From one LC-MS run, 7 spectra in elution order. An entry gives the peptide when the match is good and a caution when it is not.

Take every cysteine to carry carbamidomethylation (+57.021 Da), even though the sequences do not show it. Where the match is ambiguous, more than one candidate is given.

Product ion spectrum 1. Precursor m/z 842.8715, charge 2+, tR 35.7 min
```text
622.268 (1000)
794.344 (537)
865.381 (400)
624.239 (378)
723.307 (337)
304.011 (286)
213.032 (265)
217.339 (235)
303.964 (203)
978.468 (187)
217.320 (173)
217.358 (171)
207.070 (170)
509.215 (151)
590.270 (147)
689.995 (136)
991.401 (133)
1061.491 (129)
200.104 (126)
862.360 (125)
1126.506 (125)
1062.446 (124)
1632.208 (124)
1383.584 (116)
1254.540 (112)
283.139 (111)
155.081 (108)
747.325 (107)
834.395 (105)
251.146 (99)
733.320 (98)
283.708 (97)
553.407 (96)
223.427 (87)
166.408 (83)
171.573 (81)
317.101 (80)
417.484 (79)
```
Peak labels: y(4)+ at 509.215, y(5)+ at 624.239, y(6)+ at 723.307, y(7)+ at 794.344, y(8)+ at 865.381, y(9)+ at 978.468, y(11)+ at 1254.540, y(12)+ at 1383.584, y(13)-H2O++ at 747.325, b(2)-H2O+ at 155.081, b(3)-H2O+ at 283.139
Putative peptide: ATQEEM[Oxidation]LAAVDSCSR isolated at M+1 [confident, 99%]

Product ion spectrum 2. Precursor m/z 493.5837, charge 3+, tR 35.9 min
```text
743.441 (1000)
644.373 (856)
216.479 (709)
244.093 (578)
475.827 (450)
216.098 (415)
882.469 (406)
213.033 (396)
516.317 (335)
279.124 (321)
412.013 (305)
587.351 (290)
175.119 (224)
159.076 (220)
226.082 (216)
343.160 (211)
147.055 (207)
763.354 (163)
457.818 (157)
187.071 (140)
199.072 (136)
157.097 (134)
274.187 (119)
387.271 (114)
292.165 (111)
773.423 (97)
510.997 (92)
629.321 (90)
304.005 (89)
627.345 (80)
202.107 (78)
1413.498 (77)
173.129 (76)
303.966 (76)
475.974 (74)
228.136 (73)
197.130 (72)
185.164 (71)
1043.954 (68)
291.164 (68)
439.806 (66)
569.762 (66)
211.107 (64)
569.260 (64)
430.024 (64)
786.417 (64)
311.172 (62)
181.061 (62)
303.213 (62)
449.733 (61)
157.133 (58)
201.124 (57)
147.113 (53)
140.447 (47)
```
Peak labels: y(1)+ at 175.119, y(2)+ at 303.213, y(6)+ at 763.354, y(9)++ at 569.260, b(2)+ at 157.097, b(3)+ at 228.136, y(9)++ isotope at 569.762
Putative peptide: GVAINM[Oxidation]ITEDDKR isolated at M+1 [likely, 75%]

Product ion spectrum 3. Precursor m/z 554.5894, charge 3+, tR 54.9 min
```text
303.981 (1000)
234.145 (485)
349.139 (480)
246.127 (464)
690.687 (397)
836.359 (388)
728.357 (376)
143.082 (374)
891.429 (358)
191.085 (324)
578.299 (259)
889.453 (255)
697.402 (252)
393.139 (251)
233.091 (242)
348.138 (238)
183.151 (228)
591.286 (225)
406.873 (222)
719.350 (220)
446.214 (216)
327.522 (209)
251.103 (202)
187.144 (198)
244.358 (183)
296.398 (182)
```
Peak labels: y(2)+ at 234.145, y(6)+ at 728.357, y(7)+ at 891.429, y(7)++ at 446.214, b(3)+ at 393.139
Putative peptide: YNDYTIYHDIESK isolated at M+1 [probable, 85%]

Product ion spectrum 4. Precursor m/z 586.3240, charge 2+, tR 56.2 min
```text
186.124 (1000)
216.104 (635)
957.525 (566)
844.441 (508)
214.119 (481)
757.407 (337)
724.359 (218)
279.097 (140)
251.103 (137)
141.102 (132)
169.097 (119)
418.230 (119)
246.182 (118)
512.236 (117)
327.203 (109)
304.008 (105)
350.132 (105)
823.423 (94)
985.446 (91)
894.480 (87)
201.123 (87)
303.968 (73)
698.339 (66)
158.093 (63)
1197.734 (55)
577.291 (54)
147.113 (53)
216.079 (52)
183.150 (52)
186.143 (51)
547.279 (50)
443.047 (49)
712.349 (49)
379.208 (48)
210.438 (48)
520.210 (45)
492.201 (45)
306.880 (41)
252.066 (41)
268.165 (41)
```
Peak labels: y(1)+ at 147.113, y(2)+ at 246.182, y(4)+ at 418.230, y(5)+ at 547.279, y(7)+ at 757.407, y(7)++ at 379.208, y(8)+ at 844.441, y(9)+ at 957.525, b(2)+ at 214.119, b(3)+ at 327.203, a(2)+ at 186.124, IS internal at 201.123, PLEGD internal at 512.236
Putative peptide: NVISPLEGDVK isolated at M+1 [confident, 99%]

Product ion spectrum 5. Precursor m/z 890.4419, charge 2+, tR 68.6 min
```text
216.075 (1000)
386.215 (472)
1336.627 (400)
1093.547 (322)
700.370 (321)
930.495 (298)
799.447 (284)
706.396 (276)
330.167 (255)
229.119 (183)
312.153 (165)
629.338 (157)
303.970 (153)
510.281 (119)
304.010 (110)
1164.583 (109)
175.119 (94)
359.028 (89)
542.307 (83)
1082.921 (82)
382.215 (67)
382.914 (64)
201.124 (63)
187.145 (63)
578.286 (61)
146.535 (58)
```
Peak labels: y(1)+ at 175.119, y(3)+ at 386.215, y(5)+ at 542.307, y(6)+ at 629.338, y(7)+ at 700.370, y(8)+ at 799.447, y(9)+ at 930.495, y(10)+ at 1093.547, y(11)+ at 1164.583, y(13)+ at 1336.627, b(2)+ at 229.119, b(3)+ at 330.167, b(3)-H2O+ at 312.153, a(2)+ at 201.124
Putative peptide: VETIGDAYMVASGVPNR isolated at M+1 [confident, 99%]

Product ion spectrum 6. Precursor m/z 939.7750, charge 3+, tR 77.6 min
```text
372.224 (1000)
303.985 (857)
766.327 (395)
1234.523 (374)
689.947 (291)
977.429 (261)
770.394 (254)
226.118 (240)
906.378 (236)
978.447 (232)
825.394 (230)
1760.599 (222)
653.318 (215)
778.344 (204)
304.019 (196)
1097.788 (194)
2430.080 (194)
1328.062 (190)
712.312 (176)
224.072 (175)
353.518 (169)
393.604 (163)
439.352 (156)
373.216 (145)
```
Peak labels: y(3)+ at 372.224, y(7)+ at 906.378, y(8)+ at 977.429, y(11)+ at 1234.523, y(14)++ at 766.327, b(7)+ at 770.394
Putative peptide: VEGEEILSVEISPAEGAEAEM[Oxidation]EEPQK isolated at M+1 [possible, 60%]

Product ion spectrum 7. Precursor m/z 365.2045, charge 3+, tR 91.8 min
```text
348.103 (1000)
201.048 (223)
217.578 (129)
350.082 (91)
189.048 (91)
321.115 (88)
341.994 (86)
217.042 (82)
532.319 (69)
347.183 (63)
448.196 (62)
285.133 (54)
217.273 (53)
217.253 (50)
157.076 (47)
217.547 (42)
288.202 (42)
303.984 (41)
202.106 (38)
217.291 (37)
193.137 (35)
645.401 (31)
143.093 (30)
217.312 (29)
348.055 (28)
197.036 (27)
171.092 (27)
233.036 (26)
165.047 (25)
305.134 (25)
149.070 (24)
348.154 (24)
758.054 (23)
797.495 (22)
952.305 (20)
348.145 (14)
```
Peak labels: y(2)+ at 288.202, y(4)+ at 532.319, y(5)+ at 645.401, b(3)+ at 448.196
Putative peptide: YFHLPFLR isolated at M+1 [unlikely, 30%]

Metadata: The sample originates from Danio rerio. Recorded for this sample: material: photoreceptor outer segments (retina); genotype: bbs1 knockout; time: adult, 5 months; extract: sucrose gradient enriched outer segments. Digestion protease: trypsin. Note that the data were acquired on Q Exactive HF with HCD fragmentation.